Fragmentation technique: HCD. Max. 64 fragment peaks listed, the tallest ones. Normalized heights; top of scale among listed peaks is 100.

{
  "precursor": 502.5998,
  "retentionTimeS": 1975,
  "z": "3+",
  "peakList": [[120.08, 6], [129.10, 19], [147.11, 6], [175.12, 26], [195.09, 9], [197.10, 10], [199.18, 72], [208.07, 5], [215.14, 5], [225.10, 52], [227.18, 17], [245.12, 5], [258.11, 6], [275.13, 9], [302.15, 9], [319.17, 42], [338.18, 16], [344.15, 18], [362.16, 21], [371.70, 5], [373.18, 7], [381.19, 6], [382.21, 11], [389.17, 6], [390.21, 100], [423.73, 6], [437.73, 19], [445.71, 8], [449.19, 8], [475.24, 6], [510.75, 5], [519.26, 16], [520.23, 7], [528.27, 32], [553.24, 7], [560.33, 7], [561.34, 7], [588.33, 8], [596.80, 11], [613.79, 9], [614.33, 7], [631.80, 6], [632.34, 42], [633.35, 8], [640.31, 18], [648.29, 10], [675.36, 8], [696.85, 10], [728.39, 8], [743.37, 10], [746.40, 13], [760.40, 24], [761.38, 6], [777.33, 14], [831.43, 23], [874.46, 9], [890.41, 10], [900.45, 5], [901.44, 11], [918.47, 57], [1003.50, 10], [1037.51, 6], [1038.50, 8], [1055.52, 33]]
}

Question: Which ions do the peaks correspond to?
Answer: y1 at 175.12; y3 at 319.17; y4 at 390.21; y6 at 632.34; y7 at 760.40; y8 at 831.43; y9 at 918.47; y10 at 1055.52; y10^2+ at 528.27; y11^2+ at 596.80; y12^2+ at 640.31; y13^2+ at 696.85; b2 at 227.18; b5 at 588.33; b6 at 675.36; b6^2+ at 338.18; b7 at 746.40; b8 at 874.46; b8^2+ at 437.73; b9 at 1003.50; y2-17 at 245.12; y3-17 at 302.15; y4-17 at 373.18; y6-18 at 614.33; y7-17 at 743.37; y7-18^2+ at 371.70; y9-18 at 900.45; y9-17 at 901.44; y10-18 at 1037.51; y10-17 at 1038.50; y10-18^2+ at 519.26; y12-17^2+ at 631.80; b7-18 at 728.39; a2 at 199.18; a5 at 560.33; int(SH-28) at 197.10; int(SH) at 225.10; int(QE) at 258.11; int(HH) at 275.13; int(SHH-18) at 344.15; int(SHH) at 362.16; int(SHHS) at 449.19; int(LSHH) at 475.24

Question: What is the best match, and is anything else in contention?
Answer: LLSHHSAQELAGSR, 99%